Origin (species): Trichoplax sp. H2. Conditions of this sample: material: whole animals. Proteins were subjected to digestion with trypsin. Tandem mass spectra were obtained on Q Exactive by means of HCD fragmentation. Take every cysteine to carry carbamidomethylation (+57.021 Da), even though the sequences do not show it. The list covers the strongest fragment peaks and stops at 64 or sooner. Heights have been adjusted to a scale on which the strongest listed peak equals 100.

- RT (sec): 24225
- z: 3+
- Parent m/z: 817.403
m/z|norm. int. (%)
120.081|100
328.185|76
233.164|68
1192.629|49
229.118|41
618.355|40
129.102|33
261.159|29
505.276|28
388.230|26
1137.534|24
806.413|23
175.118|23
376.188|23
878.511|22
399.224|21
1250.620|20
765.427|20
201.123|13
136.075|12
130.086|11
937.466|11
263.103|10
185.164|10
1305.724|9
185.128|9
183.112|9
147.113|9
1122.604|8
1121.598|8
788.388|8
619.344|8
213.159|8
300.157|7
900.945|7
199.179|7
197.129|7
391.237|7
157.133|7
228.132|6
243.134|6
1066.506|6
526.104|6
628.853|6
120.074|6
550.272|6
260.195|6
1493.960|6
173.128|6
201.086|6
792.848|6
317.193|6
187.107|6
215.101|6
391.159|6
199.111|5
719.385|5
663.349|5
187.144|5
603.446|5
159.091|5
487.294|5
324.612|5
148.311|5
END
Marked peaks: y1 = 175.118, y3 = 317.193, y4 = 388.230, y5 = 487.294, y7 = 719.385, y8 = 806.413, y9 = 937.466, y10 = 1066.506, y11 = 1137.534, y12 = 1250.620, b2 = 261.159, b3 = 376.188, a2 = 233.164, internal DFQ = 391.159, immonium F = 120.081
Match: IFDFQGVQHQIAEMSTMVAAAR, 99%
Modified residues: none; Intensity explained: 38%; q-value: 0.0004; From protein: Short/branched chain specific acyl-CoA dehydrogenase, mitochondrial (TRIADDRAFT_58518, B3S2X4); Neutral mass: 2449.187 Da